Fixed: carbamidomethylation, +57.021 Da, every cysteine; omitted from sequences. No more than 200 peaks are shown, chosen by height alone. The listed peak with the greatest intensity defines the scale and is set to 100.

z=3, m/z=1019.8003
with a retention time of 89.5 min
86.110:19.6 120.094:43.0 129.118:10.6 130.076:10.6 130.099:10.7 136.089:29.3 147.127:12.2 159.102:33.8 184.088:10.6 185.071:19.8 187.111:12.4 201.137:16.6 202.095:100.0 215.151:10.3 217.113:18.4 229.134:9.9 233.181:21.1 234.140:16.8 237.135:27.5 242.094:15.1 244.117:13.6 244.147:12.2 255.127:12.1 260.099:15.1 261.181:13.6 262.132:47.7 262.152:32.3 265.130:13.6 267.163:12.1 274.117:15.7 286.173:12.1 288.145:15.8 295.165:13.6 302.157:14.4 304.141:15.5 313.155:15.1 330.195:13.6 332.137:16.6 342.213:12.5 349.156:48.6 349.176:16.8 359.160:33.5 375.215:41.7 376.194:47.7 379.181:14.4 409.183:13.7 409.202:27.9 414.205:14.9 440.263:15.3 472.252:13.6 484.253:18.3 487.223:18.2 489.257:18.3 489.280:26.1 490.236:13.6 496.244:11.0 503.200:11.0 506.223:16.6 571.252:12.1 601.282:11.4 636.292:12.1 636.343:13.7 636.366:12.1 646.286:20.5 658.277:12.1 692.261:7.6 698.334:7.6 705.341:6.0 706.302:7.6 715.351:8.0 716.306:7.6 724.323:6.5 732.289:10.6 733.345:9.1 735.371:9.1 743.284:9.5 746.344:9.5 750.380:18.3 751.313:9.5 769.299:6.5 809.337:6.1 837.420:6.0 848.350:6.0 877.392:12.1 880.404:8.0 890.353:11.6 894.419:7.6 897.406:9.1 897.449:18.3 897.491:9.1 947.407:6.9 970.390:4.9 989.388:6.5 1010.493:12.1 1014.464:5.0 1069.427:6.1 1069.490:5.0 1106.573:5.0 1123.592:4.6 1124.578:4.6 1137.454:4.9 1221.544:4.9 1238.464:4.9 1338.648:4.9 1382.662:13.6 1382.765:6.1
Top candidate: SNFFNSASDVWTYGVGSDLLFNFINDK
Estimated confidence: 0.90
Mods: none; Formula: C141H197N33O44; Mass error: -13.1 ppm; Bonds covered: 12 of 26; Residues the ladder does not order: S1-F3, F4-D9, W11-V15, G16-D18, D26-K27
Annotation: 262.132 is y2, 332.137 is b3-17, 349.156 is b3, 359.160 is y3-17, 376.194 is y3, 409.183 is internal-NFF, 472.252 is y4-17, 489.257 is y4, 489.280 is internal-DLLF, 490.236 is internal-FIND, 636.343 is y5, 733.345 is y6-17, 750.380 is y6, 751.313 is b7-17, 880.404 is y7-17, 897.449 is y7, 970.390 is b9, 1010.493 is y8, 1069.490 is b10, 1106.573 is y9-17, 1123.592 is y9, 1124.578 is y9 isotope, 1382.662 is y12

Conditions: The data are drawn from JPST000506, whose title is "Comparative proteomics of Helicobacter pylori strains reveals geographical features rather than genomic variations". Protein cleavage by trypsin.